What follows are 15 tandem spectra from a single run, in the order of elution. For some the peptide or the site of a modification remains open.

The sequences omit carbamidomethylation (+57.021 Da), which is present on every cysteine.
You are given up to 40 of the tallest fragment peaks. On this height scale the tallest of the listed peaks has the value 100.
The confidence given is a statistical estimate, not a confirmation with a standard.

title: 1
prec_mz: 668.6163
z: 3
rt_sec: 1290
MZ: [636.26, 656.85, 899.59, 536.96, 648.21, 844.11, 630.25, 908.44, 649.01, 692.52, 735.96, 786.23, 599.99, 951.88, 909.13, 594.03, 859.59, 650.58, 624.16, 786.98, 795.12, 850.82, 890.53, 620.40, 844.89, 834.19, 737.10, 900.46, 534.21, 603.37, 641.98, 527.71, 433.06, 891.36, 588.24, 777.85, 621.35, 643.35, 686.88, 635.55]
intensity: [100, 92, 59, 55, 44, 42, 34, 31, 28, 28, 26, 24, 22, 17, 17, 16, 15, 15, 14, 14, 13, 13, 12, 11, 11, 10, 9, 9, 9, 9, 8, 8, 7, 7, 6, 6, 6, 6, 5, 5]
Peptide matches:
1) TSEDTSSGS(ph)PPKKS(ph)PGGPK, probability 85%
2) TSEDTSS(ph)GSPPKKS(ph)PGGPK, probability 10%
Localization is not certain.
Mods: phosphorylation on S9 and phosphorylation on S14 | Elemental formula: C76H128N22O37P2 | Calculated monoisotopic mass: 2002.8286 Da | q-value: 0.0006
Matched peaks for the first candidate: precursor-H3PO4+++ 636.26 | y10++ 536.96 | y16++ 844.11 | y17++ 908.44 | y13++ 692.52 | y14++ 735.96 | y15++ 786.23 | y12-H3PO4++ or y17-H2O+++ 599.99 | y18++ 951.88 | y17-H3PO4++ 859.59 | y16-H3PO4++ 795.12 | y11++ 620.40 | b5+ 534.21 | b4+ 433.06 | y14-H3PO4++ 686.88

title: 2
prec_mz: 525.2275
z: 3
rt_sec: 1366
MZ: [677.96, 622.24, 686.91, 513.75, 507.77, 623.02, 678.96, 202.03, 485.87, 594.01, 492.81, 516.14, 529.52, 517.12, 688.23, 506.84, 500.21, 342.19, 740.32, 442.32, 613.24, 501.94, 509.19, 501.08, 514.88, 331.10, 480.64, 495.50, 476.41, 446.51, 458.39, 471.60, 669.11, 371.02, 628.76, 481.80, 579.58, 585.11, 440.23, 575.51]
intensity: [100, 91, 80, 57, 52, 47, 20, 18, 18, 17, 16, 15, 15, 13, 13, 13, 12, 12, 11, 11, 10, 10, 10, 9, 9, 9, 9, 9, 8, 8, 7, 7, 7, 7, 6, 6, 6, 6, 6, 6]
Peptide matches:
1) SNEGESSLSS(ph)PKGSK, probability 85%
2) SNEGESSLSSPKGS(ph)K, probability 5%
Localization is not certain.
Mods: phosphorylation on S10 | Elemental formula: C59H101N18O30P | Calculated monoisotopic mass: 1572.6669 Da | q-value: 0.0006
Matched peaks for the first candidate: y13-H2O++ 677.96 | y12++ 622.24 | y13++ 686.91 | b2+ 202.03 | y9++ 485.87 | y11++ 594.01 | precursor-H3PO4+++ 492.81 | y5+ 516.14 | b5-NH3+ 500.21 | y6++ 342.19 | y8++ 442.32 | b3+ 331.10 | b10-H3PO4++ or y10-H3PO4++ 480.64 | y13+++ 458.39 | b4-NH3+ 371.02

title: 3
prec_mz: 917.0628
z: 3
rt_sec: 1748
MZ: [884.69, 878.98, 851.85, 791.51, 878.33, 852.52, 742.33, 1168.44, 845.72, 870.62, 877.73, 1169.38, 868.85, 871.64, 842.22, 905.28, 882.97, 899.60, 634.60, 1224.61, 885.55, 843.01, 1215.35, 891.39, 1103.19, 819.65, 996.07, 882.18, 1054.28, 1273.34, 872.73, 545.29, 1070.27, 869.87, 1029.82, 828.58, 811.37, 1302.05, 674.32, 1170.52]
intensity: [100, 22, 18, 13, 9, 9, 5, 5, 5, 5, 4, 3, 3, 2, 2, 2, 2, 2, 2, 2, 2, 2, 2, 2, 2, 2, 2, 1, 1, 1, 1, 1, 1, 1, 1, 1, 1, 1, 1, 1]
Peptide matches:
1) GT(ph)VTGERQSGDGQES(ph)TEPVENKVGK, probability 30%
2) GTVT(ph)GERQSGDGQES(ph)TEPVENKVGK, probability 20%
3) GTVTGERQS(ph)GDGQES(ph)TEPVENKVGK, probability 15%
4) GT(ph)VTGERQSGDGQEST(ph)EPVENKVGK, probability 10%
Localization is not certain.
Matched peaks for the first candidate: precursor-H3PO4+++ 884.69 | y14++ 791.51 | y8-H2O+ 852.52 | b11+ 1168.44 | y8+ 870.62 | y16++ 877.73 | b11+ iso1 1169.38 | y8+ iso1 871.64 | y11++ 634.60 | b23-H3PO4++ 1224.61

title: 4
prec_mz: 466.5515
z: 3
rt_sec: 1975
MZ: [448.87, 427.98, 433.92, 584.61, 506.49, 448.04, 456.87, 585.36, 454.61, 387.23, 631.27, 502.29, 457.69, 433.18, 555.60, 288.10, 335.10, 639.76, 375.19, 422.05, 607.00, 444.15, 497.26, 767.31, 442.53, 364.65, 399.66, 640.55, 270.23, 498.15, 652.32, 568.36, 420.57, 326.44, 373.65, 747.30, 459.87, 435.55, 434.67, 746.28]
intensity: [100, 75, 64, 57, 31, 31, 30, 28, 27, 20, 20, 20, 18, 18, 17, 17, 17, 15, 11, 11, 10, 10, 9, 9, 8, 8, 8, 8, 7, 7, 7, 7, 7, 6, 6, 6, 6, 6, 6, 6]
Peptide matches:
1) RLS(ph)QSDEDVIR, probability 90%
2) RLSQS(ph)DEDVIR, probability 10%
Localization is not certain.
Mods: phosphorylation on S3 | Elemental formula: C53H93N18O24P | Calculated monoisotopic mass: 1396.6348 Da
Matched peaks for the first candidate: b7++ 448.87 | precursor-H3PO4+++ 433.92 | b8++ 506.49 | y3+ 387.23 | y5+ 631.27 | y4+ 502.29 | b9++ or y9-H2O++ 555.60 | y2+ 288.10 | b6-H3PO4++ 335.10 | b6-H2O++ 375.19 | b8-H2O++ 497.26 | b6+ 767.31 | y6-H2O++ 364.65 | b7-H3PO4++ 399.66 | b5+ 652.32 | y6++ 373.65 | y6+ 746.28

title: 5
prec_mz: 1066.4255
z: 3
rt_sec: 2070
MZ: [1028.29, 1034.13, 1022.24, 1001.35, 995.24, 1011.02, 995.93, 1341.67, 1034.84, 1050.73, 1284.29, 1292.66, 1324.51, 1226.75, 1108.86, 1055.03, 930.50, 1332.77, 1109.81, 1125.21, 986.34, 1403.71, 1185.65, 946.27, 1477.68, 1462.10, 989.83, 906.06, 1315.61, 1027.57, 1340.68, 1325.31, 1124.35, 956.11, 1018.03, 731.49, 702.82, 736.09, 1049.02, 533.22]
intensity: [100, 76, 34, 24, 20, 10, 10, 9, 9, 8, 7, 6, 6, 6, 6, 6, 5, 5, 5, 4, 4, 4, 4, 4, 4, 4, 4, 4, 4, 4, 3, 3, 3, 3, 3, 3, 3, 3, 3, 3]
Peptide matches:
1) (pyro)-QS(ph)NASSDVEVEEKETNVS(ph)KEDTDQEEK, probability 20%
2) (pyro)-QSNAS(ph)SDVEVEEKETNVS(ph)KEDTDQEEK, probability 20%
3) (pyro)-QSNASS(ph)DVEVEEKETNVS(ph)KEDTDQEEK, probability 15%
4) (pyro)-QS(ph)NASSDVEVEEKETNVSKEDT(ph)DQEEK, probability 10%
Localization is not certain.
Matched peaks for the first candidate: precursor-H3PO4+++ 1034.13 | y16++ 995.24 | b23-H3PO4++ 1284.29 | b22-H3PO4++ 1226.75 | y15++ 930.50 | y12-H3PO4+ 1403.71 | b18-H3PO4++ 989.83

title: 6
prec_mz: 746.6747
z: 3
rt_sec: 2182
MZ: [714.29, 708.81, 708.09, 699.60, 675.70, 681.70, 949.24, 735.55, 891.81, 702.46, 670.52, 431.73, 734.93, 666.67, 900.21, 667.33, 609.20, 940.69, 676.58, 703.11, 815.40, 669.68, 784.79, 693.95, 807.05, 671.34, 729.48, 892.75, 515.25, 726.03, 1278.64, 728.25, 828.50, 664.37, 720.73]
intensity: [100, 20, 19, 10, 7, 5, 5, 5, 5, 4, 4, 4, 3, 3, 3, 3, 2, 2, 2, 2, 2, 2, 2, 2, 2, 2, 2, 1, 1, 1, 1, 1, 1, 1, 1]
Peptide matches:
1) NPEDKSPQLSLS(ph)PRPTS(ph)PK, probability 75%
2) NPEDKSPQLSLS(ph)PRPT(ph)SPK, probability 10%
Localization is not certain.
Matched peaks for the first candidate: precursor-H3PO4+++ 714.29 | y18+++ 708.81 | b17-H3PO4++ 949.24 | y13-H3PO4++ 735.55 | y15++ 891.81 | y7++ 431.73 | y6-H3PO4+ 667.33 | y5+ 609.20 | y16-H2O++ 940.69 | b12-H3PO4+ 1278.64

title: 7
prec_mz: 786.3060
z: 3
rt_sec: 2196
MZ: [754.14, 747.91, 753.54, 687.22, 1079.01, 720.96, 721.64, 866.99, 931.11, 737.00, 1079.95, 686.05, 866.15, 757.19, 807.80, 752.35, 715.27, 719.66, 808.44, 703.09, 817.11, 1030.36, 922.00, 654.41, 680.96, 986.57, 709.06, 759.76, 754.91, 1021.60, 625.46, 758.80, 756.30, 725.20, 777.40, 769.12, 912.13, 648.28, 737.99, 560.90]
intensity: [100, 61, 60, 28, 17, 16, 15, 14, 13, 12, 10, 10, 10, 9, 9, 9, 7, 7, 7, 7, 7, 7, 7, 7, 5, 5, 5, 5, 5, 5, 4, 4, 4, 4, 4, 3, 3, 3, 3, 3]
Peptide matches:
1) SLS(ph)EEVESS(ph)EGEEHPGMHVK, probability 40%
2) SLS(ph)EEVES(ph)SEGEEHPGMHVK, probability 30%
3) S(ph)LSEEVESS(ph)EGEEHPGMHVK, probability 10%
4) S(ph)LSEEVES(ph)SEGEEHPGMHVK, probability 5%
Localization is not certain.
Matched peaks for the first candidate: precursor-H3PO4+++ 754.14 | y18++ 1079.01 | y16++ 931.11 | y15++ 866.15 | y14-H2O++ 807.80 | y13++ 752.35 | y12++ 709.06 | y11++ 625.46 | b7-H3PO4+ 756.30 | b6+ 725.20 | y10++ 560.90

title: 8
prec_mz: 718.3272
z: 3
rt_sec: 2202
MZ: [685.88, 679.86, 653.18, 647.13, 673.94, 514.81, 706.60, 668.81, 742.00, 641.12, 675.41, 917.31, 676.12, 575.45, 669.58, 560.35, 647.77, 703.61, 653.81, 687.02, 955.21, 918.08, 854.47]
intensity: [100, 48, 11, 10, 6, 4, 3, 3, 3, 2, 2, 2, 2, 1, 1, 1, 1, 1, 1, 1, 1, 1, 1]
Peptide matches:
1) RYPSSIS(ph)SS(ph)PQKDLTQAK, probability 20%
2) RYPSS(ph)ISSS(ph)PQKDLTQAK, probability 15%
3) RYPSSISS(ph)S(ph)PQKDLTQAK, probability 15%
4) RYPS(ph)SISSS(ph)PQKDLTQAK, probability 15%
Localization is not certain.
Matched peaks for the first candidate: precursor-H3PO4+++ 685.88

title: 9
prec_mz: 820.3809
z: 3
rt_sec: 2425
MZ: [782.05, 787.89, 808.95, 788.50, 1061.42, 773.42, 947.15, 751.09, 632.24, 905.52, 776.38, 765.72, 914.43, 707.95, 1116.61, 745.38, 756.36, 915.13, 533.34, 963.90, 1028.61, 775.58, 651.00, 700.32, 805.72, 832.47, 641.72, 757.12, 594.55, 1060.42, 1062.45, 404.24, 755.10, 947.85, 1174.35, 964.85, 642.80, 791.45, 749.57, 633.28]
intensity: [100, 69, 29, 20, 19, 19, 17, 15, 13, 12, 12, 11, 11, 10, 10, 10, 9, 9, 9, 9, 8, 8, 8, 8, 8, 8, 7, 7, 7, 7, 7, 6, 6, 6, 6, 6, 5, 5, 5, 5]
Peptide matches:
1) VKATS(ph)PKS(ph)PSAALNDSLVECPK, probability 60%
2) VKAT(ph)S(ph)PKSPSAALNDSLVECPK, probability 10%
3) VKAT(ph)SPKS(ph)PSAALNDSLVECPK, probability 10%
4) VKATS(ph)PKSPS(ph)AALNDSLVECPK, probability 5%
Localization is not certain.
Matched peaks for the first candidate: precursor-H3PO4+++ 787.89 | b16-H3PO4++ 808.95 | y9+ 1061.42 | y17++ 947.15 | y14++ 751.09 | y5+ 632.24 | b17-H2O++ 905.52 | b17++ 914.43 | b14-H3PO4++ 707.95 | y20++ 1116.61 | y6+ 745.38 | b18-H3PO4++ 915.13 | b18++ 963.90 | b19++ 1028.61 | b13-H3PO4++ 651.00 | b13++ 700.32 | y7+ 832.47 | b12-H3PO4++ 594.55 | y9+ iso1 1062.45 | y3+ 404.24 | y5+ iso1 633.28

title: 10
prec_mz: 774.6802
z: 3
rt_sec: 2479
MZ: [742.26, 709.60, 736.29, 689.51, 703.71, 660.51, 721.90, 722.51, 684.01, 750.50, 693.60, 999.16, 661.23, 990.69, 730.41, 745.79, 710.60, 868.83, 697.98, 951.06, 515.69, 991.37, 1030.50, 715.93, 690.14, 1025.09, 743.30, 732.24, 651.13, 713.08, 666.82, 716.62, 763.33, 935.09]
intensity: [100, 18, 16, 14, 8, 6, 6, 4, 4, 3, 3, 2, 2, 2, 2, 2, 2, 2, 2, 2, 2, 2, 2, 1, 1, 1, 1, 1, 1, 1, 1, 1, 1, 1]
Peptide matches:
1) S(ph)ASQS(ph)SLDKLDQELKEQQK, probability 25%
2) S(ph)ASQSS(ph)LDKLDQELKEQQK, probability 20%
3) SAS(ph)QS(ph)SLDKLDQELKEQQK, probability 15%
4) SAS(ph)QSS(ph)LDKLDQELKEQQK, probability 15%
Localization is not certain.
Matched peaks for the first candidate: precursor-H3PO4+++ 742.26 | y17-H2O+++ 689.51 | y5+ 660.51 | y16++ 999.16

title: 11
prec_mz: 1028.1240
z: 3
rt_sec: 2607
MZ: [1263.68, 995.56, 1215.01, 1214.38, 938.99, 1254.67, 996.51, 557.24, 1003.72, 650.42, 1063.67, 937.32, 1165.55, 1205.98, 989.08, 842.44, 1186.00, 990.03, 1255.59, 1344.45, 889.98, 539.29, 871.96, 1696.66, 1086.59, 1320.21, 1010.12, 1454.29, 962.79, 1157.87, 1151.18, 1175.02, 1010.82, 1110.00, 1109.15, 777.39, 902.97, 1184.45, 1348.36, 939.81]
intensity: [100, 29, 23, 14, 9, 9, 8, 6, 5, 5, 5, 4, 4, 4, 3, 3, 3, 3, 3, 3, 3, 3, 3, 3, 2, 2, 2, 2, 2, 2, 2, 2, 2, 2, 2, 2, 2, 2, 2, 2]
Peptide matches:
1) TGDLGIPPNPEDRS(ph)PS(ph)PEPIYNSEGKR, probability 85%
Mods: phosphorylation on S14 and phosphorylation on S16 | Elemental formula: C125H198N36O51P2 | Calculated monoisotopic mass: 3081.3482 Da
Matched peaks: y21++ 1263.68 | precursor-H3PO4+++ 995.56 | y20++ 1215.01 | y15++ 938.99 | b6+ 557.24 | y9+ 1063.67 | y20-H2O++ 1205.98 | y15-H3PO4++ 889.98 | b6-H2O+ 539.29 | y22++ 1320.21 | b19-H3PO4++ 1010.12 | y13++ 777.39

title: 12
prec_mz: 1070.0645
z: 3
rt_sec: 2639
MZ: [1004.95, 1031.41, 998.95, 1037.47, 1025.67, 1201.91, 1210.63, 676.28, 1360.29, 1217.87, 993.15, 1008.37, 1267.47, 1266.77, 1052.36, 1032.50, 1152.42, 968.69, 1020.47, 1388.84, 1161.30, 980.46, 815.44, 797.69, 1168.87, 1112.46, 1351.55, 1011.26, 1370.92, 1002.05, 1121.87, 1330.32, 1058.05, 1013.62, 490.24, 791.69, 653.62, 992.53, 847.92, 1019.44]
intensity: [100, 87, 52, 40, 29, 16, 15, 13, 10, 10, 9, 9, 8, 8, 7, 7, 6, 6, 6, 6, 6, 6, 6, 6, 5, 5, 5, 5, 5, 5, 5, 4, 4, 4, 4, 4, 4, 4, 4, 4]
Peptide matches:
1) (pyro)-QTGYGWICQECDS(ph)SS(ph)SKEDENEAEKK, probability 15%
2) (pyro)-QTGYGWICQECDS(ph)SSS(ph)KEDENEAEKK, probability 15%
3) (pyro)-QTGYGWICQECDS(ph)S(ph)SSKEDENEAEKK, probability 15%
4) (pyro)-QTGYGWICQECDSS(ph)S(ph)SKEDENEAEKK, probability 15%
Localization is not certain.
Matched peaks for the first candidate: precursor-H3PO4+++ 1037.47 | y19-NH3++ or y19-H2O++ 1201.91 | y19++ 1210.63 | b6+ 676.28 | y21++ 1360.29 | y20-H3PO4++ 1217.87 | y16-H2O++ or y16-NH3++ 993.15 | y20++ 1266.77 | y22++ 1388.84 | y23+++ 980.46 | y14-H3PO4++ 815.44 | y16++ 1002.05 | b5+ 490.24

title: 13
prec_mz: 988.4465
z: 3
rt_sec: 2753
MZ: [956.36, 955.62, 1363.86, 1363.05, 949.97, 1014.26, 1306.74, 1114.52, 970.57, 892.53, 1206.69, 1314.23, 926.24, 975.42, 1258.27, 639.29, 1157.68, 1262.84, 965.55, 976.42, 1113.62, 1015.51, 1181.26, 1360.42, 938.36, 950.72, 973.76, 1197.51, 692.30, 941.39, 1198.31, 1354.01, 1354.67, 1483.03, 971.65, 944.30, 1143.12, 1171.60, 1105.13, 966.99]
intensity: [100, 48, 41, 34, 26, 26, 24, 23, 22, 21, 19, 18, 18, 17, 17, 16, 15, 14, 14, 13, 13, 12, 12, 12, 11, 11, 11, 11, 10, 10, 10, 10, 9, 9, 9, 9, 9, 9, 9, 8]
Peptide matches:
1) THLSLATNEDSSLLGKDS(ph)PPT(ph)PTMYK, probability 75%
Matched peaks: precursor-H3PO4+++ 955.62 | y24++ 1363.05 | y17-H3PO4++ 949.97 | y8+ 1014.26 | y23++ 1306.74 | y21++ 1206.69 | y24-H3PO4++ 1314.23 | b18-H3PO4++ 926.24 | b18++ 975.42 | y5+ 639.29 | y21-H3PO4++ 1157.68 | y22++ 1262.84 | y9+ 1181.26 | y21-H2O++ 1197.51 | y12-H3PO4++ 692.30 | y16++ 941.39

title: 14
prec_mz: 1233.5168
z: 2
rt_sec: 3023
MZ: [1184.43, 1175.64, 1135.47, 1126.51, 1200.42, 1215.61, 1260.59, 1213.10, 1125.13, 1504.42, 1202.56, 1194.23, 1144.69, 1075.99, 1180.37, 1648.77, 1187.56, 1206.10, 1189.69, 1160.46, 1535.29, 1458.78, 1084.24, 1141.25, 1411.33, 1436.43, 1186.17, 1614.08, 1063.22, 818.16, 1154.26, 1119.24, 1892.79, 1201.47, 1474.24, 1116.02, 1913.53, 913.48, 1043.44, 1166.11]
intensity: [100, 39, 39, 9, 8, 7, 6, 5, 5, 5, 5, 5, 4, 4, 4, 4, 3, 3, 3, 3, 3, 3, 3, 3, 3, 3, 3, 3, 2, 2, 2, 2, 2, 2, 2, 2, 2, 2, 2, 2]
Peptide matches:
1) RNDS(ph)S(ph)ELEDLSELEDLKDAK, probability 75%
2) RNDS(ph)SELEDLS(ph)ELEDLKDAK, probability 10%
3) RNDSS(ph)ELEDLS(ph)ELEDLKDAK, probability 5%
Localization is not certain.
Matched peaks for the first candidate: precursor-H3PO4++ 1184.43 | y11+ 1260.59 | y13+ 1504.42 | b18-H3PO4++ 1075.99 | b9+ 1206.10 | b12+ 1535.29 | a8+ 1063.22 | y7+ 818.16 | y16+ 1913.53 | y9-NH3+ 1043.44

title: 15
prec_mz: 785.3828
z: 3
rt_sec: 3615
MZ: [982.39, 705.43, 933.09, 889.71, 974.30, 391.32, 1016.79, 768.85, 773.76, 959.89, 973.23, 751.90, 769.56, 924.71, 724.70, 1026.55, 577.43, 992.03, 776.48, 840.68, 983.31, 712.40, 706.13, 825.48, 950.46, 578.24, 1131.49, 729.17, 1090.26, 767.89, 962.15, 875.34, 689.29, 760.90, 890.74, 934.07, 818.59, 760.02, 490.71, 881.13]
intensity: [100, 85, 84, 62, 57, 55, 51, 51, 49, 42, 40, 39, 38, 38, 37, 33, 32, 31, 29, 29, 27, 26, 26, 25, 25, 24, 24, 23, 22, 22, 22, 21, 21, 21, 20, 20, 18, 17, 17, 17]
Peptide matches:
1) SRESANQPSSVLS(ph)LLQSVSER, probability 25%
2) SRESANQPS(ph)SVLSLLQSVSER, probability 25%
3) SRESANQPSS(ph)VLSLLQSVSER, probability 15%
4) SRES(ph)ANQPSSVLSLLQSVSER, probability 15%
Localization is not certain.
Matched peaks for the first candidate: b18++ 982.39 | y6+ 705.43 | b17++ 933.09 | b16++ 889.71 | y3+ 391.32 | b14++ 768.85 | y5+ 577.43 | b15-H3PO4++ 776.48 | b16-H3PO4++ 840.68 | b13++ 712.40 | b15++ 825.48 | y7+ 818.59 | b14-H2O++ 760.02

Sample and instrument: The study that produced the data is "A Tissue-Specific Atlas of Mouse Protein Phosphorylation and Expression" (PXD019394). The sample derives from Mus musculus. Proteins were cut into peptides with trypsin. Instrument used: LTQ Orbitrap. Fragmentation used: CID. Expect fragment mass errors of up to 0.5 m/z.